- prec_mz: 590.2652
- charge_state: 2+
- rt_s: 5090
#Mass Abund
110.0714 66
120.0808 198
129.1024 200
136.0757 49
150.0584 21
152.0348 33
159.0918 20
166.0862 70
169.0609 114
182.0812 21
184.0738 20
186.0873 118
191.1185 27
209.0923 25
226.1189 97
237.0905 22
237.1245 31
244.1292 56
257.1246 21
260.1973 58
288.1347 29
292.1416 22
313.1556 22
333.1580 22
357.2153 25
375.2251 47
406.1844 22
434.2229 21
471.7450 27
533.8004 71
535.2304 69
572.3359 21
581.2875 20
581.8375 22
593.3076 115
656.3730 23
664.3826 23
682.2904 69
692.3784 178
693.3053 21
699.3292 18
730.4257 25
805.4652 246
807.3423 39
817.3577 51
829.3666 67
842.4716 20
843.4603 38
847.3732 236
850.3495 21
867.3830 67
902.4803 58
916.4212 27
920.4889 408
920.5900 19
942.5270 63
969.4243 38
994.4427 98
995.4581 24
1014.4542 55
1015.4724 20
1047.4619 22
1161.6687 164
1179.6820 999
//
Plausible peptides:
#1 GQFPGHNEFF | 0.99
Molecular formula: C56H70N14O15
Precursor error: +1.1 ppm
Intensity explained: 26%
Bonds covered: 5 of 9
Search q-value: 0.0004
Protein: Cdc42 effector protein 3 (CDC42EP3, Q9UKI2)
Precursor neutral mass: 1178.516 Da
Peak annotations:
y(1) +F	166.0862
y(2) +F	313.1556
y(5) +HNE	693.3053
y(7) +PG	847.3732
y(8) +F	994.4427
b(2) +GQ	186.0873
b(3) +F	333.1580
b(8)	867.3830
b(9) +F	1014.4542
y(7)-H2O	829.3666
b(2)-NH3	169.0609
b(8)-NH3	850.3495
int(PGH)	292.1416
int(PGHN)	406.1844
int(PGHNE)	535.2304
imm H	110.0714
imm F	120.0808

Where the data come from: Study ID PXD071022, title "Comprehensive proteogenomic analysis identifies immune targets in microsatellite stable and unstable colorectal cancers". Sample origin: Homo sapiens. Recorded for this sample: material: primary tumor tissue (colon); clinical group: mucinous adenocarcinoma; extract: HLA class I peptides (W6/32 immunoprecipitation). The peptides went into the measurement without being digested by a protease. Analysis was carried out on Orbitrap Ascend.